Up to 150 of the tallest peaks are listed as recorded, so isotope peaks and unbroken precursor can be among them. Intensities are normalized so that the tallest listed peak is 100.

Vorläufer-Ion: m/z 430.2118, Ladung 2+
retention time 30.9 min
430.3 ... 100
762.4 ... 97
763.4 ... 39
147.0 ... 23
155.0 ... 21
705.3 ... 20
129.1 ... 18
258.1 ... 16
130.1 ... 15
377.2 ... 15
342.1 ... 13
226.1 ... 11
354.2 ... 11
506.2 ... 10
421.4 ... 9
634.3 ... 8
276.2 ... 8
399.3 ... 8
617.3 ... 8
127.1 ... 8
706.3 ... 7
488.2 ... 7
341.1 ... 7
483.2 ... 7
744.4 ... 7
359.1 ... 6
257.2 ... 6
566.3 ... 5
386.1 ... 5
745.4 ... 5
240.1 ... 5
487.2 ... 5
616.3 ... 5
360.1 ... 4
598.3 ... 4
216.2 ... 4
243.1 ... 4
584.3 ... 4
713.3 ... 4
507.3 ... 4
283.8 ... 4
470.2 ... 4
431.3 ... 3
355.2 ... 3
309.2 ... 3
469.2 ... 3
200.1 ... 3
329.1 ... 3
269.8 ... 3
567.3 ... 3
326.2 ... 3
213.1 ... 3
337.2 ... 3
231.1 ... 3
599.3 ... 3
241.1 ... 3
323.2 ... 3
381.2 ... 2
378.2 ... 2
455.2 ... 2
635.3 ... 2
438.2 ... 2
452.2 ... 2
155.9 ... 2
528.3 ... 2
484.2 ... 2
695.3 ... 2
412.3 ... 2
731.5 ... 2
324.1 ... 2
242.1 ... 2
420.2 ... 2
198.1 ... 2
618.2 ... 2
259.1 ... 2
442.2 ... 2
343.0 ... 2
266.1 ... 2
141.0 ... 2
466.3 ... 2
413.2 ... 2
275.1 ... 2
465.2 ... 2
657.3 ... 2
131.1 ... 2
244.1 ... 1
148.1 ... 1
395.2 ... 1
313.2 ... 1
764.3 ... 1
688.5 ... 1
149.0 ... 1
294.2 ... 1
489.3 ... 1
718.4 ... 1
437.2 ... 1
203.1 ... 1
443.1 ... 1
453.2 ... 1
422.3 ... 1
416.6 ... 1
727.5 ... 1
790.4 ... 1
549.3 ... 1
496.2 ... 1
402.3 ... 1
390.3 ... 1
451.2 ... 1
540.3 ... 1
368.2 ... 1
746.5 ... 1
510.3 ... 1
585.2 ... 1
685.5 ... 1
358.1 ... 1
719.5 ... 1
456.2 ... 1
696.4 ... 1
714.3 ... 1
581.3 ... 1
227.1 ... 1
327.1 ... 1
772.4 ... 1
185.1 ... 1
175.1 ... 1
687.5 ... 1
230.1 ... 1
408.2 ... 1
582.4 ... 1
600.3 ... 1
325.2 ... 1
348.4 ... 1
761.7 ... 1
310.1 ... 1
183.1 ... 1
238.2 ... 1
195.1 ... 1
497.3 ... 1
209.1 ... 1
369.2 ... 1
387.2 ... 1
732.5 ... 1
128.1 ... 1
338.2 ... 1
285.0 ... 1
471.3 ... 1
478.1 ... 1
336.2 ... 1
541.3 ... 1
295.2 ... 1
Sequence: PGAQETEK
ID confidence: 99%
Lower-ranked matches: nothing close
Modified residues: none | Elemental formula: C35H58N10O15 | Explained intensity: 54% | Bond coverage: 7 of 7 | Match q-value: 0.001 | Precursor neutral mass: 858.409 Da | Residues whose order the peaks leave open: none
Labelled peaks: {"127.1": "a2", "129.1": "y1-H2O", "147.0": "y1", "155.0": "b2", "226.1": "b3", "258.1": "y2-H2O", "276.2": "y2", "326.2": "a4", "337.2": "b4-NH3", "354.2": "b4", "355.2": "b4 13C", "359.1": "y3-H2O", "377.2": "y3", "378.2": "y3 13C", "421.4": "prec-H2O 2+", "455.2": "a5", "483.2": "b5", "484.2": "b5 13C", "488.2": "y4-H2O", "489.3": "y4-H2O 13C", "506.2": "y4", "507.3": "y4 13C", "566.3": "b6-H2O", "584.3": "b6", "585.2": "b6 13C", "616.3": "y5-H2O", "617.3": "y5-NH3", "618.2": "y5-NH3 13C", "634.3": "y5", "635.3": "y5 13C", "705.3": "y6", "706.3": "y6 13C", "713.3": "b7", "714.3": "b7 13C", "744.4": "y7-H2O", "762.4": "y7", "763.4": "y7 13C"}

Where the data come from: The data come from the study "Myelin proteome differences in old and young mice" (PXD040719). Organism of origin: Mus musculus. The sample: strain: C57BL/6J; material: sciatic nerve myelin fraction (pooled nerves); extract: myelin isolated by sucrose gradient ultracentrifugation. Proteolysis was carried out with trypsin. For these measurements the instrument was Orbitrap Fusion Lumos and fragmentation was done by HCD. Fragments were measured at unit resolution, so match them within 0.5 m/z.